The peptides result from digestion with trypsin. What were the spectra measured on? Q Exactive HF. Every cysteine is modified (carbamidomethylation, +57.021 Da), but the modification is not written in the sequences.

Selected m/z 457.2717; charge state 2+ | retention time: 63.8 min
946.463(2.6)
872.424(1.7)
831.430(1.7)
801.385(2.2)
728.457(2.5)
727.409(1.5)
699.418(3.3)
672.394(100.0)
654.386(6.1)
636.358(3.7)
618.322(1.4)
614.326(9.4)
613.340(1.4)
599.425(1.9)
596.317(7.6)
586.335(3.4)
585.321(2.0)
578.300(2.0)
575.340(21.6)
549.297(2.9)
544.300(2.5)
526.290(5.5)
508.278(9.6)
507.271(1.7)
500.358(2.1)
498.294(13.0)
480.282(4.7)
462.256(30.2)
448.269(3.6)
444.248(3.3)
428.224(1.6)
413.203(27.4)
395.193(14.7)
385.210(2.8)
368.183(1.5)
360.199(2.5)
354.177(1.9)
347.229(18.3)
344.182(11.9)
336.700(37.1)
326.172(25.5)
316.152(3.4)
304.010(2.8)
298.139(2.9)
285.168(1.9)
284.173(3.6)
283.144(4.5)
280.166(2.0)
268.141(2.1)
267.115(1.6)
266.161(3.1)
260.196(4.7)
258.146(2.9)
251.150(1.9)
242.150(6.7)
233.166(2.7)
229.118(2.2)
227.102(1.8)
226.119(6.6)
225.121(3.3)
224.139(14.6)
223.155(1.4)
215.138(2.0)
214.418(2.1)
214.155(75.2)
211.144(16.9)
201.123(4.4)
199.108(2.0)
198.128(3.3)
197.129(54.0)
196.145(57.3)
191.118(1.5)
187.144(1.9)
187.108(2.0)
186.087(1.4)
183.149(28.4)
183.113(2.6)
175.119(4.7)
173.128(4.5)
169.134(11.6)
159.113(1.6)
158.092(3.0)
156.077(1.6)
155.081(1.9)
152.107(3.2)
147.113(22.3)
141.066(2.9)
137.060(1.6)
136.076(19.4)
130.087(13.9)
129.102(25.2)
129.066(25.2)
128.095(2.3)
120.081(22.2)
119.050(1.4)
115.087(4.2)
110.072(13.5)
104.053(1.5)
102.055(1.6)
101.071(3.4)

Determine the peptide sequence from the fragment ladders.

The precursor appears at m/z 457.2717 with charge 2+; its neutral mass is 912.529 Da.

y series | from C-terminus | start H2O + H+ (19.018):
y1 147.113: +128.095 = K
y2 260.196: +113.083 = L/I
y3 347.229: +87.033 = S
y4 462.256: +115.027 = D
y5 575.340: +113.084 = L/I
y6 672.394: +97.054 = P
Taking the last y ion from MH+ leaves 241.14 = a mass that would fit L/I + Q

What the steps support is <241.14>PLDSLK; they leave the rest open. Each L may be isoleucine.

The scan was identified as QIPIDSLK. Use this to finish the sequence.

Gap 241.14 -> QI (241.143)
The peptide's calculated mass is 912.528 Da.

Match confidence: very high, 99%
Peaks accounted for:
147.113  y1
260.196  y2
347.229  y3
462.256  y4
575.340  y5
672.394  y6
336.700  y6²⁺
242.150  b2
129.102  y1-H2O
130.087  y1-NH3
444.248  y4-H2O
654.386  y6-H2O
224.139  b2-H2O
225.121  b2-NH3
101.071  a1
214.155  a2
448.269  p-H2O²⁺
298.139  internal-IDS-H2O
316.152  internal-IDS
326.172  internal-PID
413.203  internal-PIDS
526.290  internal-PIDSL